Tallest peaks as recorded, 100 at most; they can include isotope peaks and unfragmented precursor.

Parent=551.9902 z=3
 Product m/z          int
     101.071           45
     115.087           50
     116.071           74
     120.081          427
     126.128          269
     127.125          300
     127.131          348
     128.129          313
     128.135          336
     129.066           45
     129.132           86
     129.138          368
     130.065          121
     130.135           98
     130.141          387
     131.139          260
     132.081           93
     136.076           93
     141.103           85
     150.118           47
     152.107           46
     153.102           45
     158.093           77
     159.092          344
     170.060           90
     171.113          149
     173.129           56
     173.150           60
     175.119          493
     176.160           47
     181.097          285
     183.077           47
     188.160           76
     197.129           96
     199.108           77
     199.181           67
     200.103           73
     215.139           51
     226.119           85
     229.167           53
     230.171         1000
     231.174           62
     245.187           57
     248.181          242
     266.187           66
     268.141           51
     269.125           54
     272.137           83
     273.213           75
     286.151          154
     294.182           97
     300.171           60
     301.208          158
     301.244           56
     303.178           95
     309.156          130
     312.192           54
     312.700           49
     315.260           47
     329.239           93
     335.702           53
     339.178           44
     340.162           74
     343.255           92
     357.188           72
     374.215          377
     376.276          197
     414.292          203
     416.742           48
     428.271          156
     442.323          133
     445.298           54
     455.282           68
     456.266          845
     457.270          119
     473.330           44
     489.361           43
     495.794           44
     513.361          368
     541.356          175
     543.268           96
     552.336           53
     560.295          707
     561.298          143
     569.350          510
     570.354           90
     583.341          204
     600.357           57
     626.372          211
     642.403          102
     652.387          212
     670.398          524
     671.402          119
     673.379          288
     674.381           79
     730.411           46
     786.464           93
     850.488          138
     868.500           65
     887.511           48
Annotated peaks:
175.12 y1 +R
303.18 y2 +Q
374.22 y3 +A
560.30 y4 +W
673.38 y5 +I
786.46 y6 +L
887.51 y7 +T
456.27 b2 +[TMT6plex]-PE
569.35 b3 +L
670.40 b4 +T
868.50 b6 +PT
158.09 y1-NH3
286.15 y2-NH3
357.19 y3-NH3
543.27 y4-NH3
272.14 y4-NH3++
652.39 b4-H2O
850.49 b6-H2O
428.27 a2
541.36 a3
642.40 a4
171.11 int(TP-CO)
181.10 int(TP-H2O)
197.13 int(LT-H2O)
199.11 int(TP)
200.10 int(AQ)
215.14 int(LT)
294.18 int(LTP-H2O)
300.17 int(IW)
312.19 int(LTP)
101.07 immonium Q
159.09 immonium W
230.17 tag ion
126.13 tag reporter
127.13 tag reporter
127.13 tag reporter
128.13 tag reporter
128.14 tag reporter
129.13 tag reporter
129.14 tag reporter
130.14 tag reporter
130.14 tag reporter
131.14 tag reporter
231.17 tag ion 13C
457.27 b2 13C
561.30 y4 13C
570.35 b3 13C
671.40 b4 13C
674.38 y5 13C
Best hit: [TMT6plex]-PELTPTLIWAQR
Chance of being right: 99%
Close rivals: n/a
Mods: a TMT 6/10/11-plex tag on the N-terminus | Monoisotopic mass: 1652.9453 Da | Mass error: +2.1 ppm | Bond coverage: 10 of 11 | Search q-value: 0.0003 | From protein: CS domain-containing protein (EMIHUDRAFT_432765, R1BXL9) | Neutral mass: 1652.949 Da | Order taken from the database: P1-E2

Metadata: Sample: Emiliania huxleyi. Proteolysis: trypsin. Peptides were fragmented with HCD and the spectra were recorded on Q Exactive HF.